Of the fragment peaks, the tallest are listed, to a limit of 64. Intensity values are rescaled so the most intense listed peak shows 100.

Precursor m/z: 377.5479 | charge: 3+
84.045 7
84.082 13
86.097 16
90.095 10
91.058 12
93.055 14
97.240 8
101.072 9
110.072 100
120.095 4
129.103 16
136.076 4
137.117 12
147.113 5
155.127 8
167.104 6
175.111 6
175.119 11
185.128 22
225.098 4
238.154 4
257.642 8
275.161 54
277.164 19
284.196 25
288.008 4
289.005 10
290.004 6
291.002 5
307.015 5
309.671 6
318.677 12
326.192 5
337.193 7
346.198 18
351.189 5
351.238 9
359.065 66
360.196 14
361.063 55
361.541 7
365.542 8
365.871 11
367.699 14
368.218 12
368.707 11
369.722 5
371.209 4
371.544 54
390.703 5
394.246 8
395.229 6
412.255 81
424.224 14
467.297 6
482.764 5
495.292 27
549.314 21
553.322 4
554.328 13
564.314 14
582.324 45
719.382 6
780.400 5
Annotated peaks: 84.045 is imm Q-NH3, 86.097 is imm L/I, 101.072 is imm Q, 110.072 is imm H, 185.128 is y1, 225.098 is int SH, 238.154 is b2, 275.161 is y4++, 284.196 is y2, 309.671 is y5-H2O++, 318.677 is y5++, 351.189 is b7-H2O++, 351.238 is b3, 360.196 is b7++, 371.544 is parent-H2O+++, 390.703 is y7++, 394.246 is y3-H2O, 395.229 is y3-NH3, 412.255 is y3, 424.224 is b8++, 467.297 is a5, 482.764 is y9++, 495.292 is b5, 549.314 is y4, 554.328 is a6, 564.314 is b6-H2O, 582.324 is b6, 719.382 is b7, 780.400 is y7
Interpretation: R(+10.01)ALSGSHQVR(+10.01) 99%
Modifications: a heavy SILAC label on R1 and a heavy SILAC label on R10 | Monoisotopic mass: 1129.6219 Da | Mass error: -0.0 ppm | Cleavages seen: 8 of 9 | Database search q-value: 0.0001 | Residues whose order the peaks leave open: S4-G5

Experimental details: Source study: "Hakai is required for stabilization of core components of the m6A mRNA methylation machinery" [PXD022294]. Biological source: Drosophila melanogaster. Conditions of this sample: strain: S2R+; material: cells; silac mix: Hakai knockdown (heavy) vs lacZ control knockdown (light), forward. Digestion was done with trypsin. Setup: Q Exactive Plus, HCD.